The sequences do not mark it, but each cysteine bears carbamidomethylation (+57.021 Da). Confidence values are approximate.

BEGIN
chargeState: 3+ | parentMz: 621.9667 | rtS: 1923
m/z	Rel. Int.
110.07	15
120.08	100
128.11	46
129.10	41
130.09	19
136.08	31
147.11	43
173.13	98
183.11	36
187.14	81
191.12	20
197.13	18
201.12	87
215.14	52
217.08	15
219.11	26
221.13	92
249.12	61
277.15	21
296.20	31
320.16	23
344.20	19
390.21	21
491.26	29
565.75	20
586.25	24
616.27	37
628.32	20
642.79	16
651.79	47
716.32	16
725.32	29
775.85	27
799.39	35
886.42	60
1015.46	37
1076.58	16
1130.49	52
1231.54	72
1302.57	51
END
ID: VTITFATDESGNHTGWK, 99%
Modified residues: none
Precursor mass error: -0.9 ppm
Backbone bonds with an ion: 13 of 16
Order not fixed by the main ion series: V1-T2, G11-N12, G15-W16
Fragment annotation:
* 110.07 = Imm-H
* 120.08 = Imm-F
* 129.10 = y1-18
* 130.09 = y1-17
* 147.11 = y1
* 173.13 = a2
* 183.11 = b2-18
* 187.14 = int(TI-28)
* 191.12 = int(FA-28)
* 197.13 = int(TI-18)
* 201.12 = b2
* 215.14 = int(TI)
* 217.08 = int(TD)
* 219.11 = int(FA)
* 221.13 = int(TF-28)
* 249.12 = int(TF)
* 296.20 = b3-18
* 320.16 = int(TFA)
* 390.21 = y3
* 491.26 = y4
* 565.75 = y10^2
* 616.27 = y11^2
* 628.32 = y5
* 642.79 = y12-18^2
* 651.79 = y12^2
* 716.32 = y13-18^2
* 725.32 = y13^2
* 775.85 = y14^2
* 799.39 = y7
* 886.42 = y8
* 1015.46 = y9
* 1130.49 = y10
* 1231.54 = y11
* 1302.57 = y12

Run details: Species of origin: Mus musculus. The sample: material: blood plasma. Protease for the digest: trypsin. How were the ions fragmented? By HCD.